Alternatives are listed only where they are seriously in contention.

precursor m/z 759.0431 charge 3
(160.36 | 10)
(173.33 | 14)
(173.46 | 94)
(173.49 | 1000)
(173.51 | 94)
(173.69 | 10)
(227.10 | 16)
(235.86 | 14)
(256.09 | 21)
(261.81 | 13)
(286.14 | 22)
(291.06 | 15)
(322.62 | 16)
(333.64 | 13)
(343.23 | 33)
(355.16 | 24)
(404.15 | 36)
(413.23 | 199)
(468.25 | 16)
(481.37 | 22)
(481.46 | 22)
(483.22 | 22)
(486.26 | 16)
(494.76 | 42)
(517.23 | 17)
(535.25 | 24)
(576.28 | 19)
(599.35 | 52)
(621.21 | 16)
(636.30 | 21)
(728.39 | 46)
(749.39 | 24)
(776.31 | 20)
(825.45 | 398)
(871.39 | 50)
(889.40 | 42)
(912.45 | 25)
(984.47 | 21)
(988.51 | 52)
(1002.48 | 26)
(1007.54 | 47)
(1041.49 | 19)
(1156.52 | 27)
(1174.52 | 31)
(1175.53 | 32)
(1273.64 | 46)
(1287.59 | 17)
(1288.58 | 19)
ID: DGTVLC[+58.0055]ELIN[+0.9840]GLYPEGQAPVK (highly likely, 95%)
Mods: carboxymethylation on C6 and deamidation on N10
Precursor mass error: -0.7 ppm
Share of listed intensity explained: 47%
Bonds covered: 10 of 20
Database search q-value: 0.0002
Neutral mass: 2274.107 Da
Stretches of unproven order: D1-L5, C6-E7, N10-G11, G16-A18, P19-K21
Assignments: 227.10 (PE internal), 256.09 (b3-H2O), 286.14 (IN[+0.9840]G internal), 291.06 (C[+58.0055]E internal), 343.23 (y3), 355.16 (b4-H2O), 404.15 (LC[+58.0055]E internal), 413.23 (y8++), 468.25 (b5-H2O), 483.22 (PEGQA internal), 486.26 (b5), 494.76 (y9++), 517.23 (LC[+58.0055]EL internal), 599.35 (y6), 728.39 (y7), 776.31 (b7), 825.45 (y8), 871.39 (b8-H2O), 889.40 (b8), 984.47 (b9-H2O), 988.51 (y9), 1002.48 (b9), 1156.52 (b11-H2O), 1174.52 (b11), 1175.53 (b11 M+1), 1273.64 (y12), 1287.59 (b12)

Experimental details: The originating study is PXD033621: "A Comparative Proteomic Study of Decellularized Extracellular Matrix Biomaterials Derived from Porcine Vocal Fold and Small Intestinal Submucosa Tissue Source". Organism: Sus scrofa. Conditions of this sample: material: vocal fold; treatment: native (not decellularized). Proteolytic enzyme: trypsin. Acquired on Orbitrap Fusion.